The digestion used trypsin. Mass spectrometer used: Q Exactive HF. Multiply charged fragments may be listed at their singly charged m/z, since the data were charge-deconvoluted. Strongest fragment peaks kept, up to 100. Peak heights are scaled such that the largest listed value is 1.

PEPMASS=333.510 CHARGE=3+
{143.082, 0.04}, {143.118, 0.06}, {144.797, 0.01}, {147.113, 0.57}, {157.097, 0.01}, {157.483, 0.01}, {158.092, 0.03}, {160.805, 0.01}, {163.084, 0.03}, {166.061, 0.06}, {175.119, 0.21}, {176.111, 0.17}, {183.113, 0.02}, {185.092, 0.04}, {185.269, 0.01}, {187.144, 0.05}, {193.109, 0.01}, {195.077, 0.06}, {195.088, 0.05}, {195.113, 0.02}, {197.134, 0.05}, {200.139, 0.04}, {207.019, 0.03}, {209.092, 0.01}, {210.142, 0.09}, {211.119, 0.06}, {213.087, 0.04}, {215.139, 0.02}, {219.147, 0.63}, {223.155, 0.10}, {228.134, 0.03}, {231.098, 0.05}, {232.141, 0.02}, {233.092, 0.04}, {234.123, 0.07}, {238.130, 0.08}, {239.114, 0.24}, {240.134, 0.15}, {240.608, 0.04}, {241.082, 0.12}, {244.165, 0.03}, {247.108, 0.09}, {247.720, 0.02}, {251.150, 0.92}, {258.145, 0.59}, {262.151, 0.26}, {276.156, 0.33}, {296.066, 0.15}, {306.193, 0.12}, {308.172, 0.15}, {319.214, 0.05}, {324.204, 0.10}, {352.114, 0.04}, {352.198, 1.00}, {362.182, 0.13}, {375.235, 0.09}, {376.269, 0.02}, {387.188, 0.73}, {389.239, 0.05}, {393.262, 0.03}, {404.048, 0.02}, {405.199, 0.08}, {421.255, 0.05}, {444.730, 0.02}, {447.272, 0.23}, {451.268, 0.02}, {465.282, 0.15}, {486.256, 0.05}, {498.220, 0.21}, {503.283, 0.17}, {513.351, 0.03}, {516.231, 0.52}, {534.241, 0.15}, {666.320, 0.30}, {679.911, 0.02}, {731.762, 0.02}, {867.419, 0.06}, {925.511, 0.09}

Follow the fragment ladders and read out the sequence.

The precursor's neutral mass is 997.508 Da, given m/z 333.510 and charge 3+.

y-ion series, C-terminus onward, starting at 19.018 (water plus a proton):
y1 147.113: +128.095 = K
y2 276.156: +129.043 = E
y3 405.199: +129.043 = E
y4 534.241: +129.042 = E
Last y ion to MH+: 464.27 = a gap, left open

Stepping through the b ions from the N-terminus, beginning from a proton (1.007):
b2 251.150: +250.143 = a gap that may be H + L/I (this step gives no order)
b3 352.198: +101.048 = T
b4 465.282: +113.084 = L/I

So far the sequence reads <gap 250.143>TLEEEK, with masses in place of the unread parts. I and L are not distinguished.

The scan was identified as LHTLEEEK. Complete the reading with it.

- LH: calculated 250.143, observed 250.143
Total: 997.508 Da calculated, 997.508 Da from the precursor.

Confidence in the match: 0.99
Peaks accounted for: y_1 147.113; TL-CO internal 187.144; HT-CO internal 211.119; TL internal 215.139; a_2 223.155; HT internal 239.114; b_2 251.150; y_2-H2O 258.145; y_2 276.156; a_3 324.204; b_3 352.198; y_3-H2O 387.188; y_3 405.199; b_4-H2O 447.272; b_4 465.282; y_4-H2O 516.231; y_4 534.241; y_7-H2O 867.419